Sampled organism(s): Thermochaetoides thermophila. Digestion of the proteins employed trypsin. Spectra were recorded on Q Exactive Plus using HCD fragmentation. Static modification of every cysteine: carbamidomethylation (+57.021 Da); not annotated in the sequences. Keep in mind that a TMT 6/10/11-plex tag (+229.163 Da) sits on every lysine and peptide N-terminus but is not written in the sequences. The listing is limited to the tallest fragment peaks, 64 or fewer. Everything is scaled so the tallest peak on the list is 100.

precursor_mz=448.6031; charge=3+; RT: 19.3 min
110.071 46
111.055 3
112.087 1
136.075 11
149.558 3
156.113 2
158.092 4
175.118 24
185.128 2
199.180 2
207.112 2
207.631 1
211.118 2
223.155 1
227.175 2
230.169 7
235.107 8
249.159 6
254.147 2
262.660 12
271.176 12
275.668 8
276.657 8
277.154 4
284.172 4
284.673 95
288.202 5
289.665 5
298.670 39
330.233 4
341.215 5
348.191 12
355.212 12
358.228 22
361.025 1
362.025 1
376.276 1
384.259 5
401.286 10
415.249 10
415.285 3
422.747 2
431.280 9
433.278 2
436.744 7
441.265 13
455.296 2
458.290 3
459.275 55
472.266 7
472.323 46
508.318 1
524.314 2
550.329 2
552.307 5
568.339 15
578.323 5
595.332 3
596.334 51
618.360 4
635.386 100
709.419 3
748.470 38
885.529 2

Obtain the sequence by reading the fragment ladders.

Precursor m/z 448.6031, charge 3+, neutral mass 1342.787 Da.

From the C-terminus, the y series, with water plus one proton (19.018) as its origin:
y1 175.118: +156.100 = R
y2 288.202: +113.084 = L/I
y3 401.286: +113.084 = L/I
y4 472.323: +71.037 = A
y5 635.386: +163.063 = Y
y6 748.470: +113.084 = L/I
y7 885.529: +137.059 = H
How far from the last y ion to MH+? 458.27 = a gap that fits Q + T, after taking off the terminal +229.16 (order open)

b ladder from the N-terminus, baseline proton = 1.007:
b1 358.228: +357.221 = Q with the terminal +229.16
b2 459.275: +101.047 = T
b3 596.334: +137.059 = H
b4 709.419: +113.085 = L/I

With a calculated mass of 1342.792 Da, QTHLYALLR is the matched peptide. Caveat: nothing in these steps tells L from I.

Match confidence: 0.99
Explained peaks: 175.118 = y1 +R; 288.202 = y2 +L; 401.286 = y3 +L; 472.323 = y4 +A; 635.386 = y5 +Y; 748.470 = y6 +L; 885.529 = y7 +H; 358.228 = b1 +Q; 459.275 = b2 +T; 596.334 = b3 +H; 298.670 = b3++; 709.419 = b4 +L; 355.212 = b4++; 436.744 = b5++ +Y; 472.266 = b6++ +A; 158.092 = y1-NH3; 271.176 = y2-NH3; 384.259 = y3-NH3; 455.296 = y4-NH3; 618.360 = y5-NH3; 441.265 = b2-H2O; 578.323 = b3-H2O; 289.665 = b3-H2O++; 330.233 = a1; 431.280 = a2; 568.339 = a3; 185.128 = int. AL; 199.180 = int. LL-CO; 207.112 = int. YA-CO; 227.175 = int. LL; 235.107 = int. YA; 249.159 = int. LY-CO; 277.154 = int. LY; 348.191 = int. LYA; 110.071 = H immonium; 112.087 = R-NH3 immonium; 136.075 = Y immonium; 230.169 = tag ion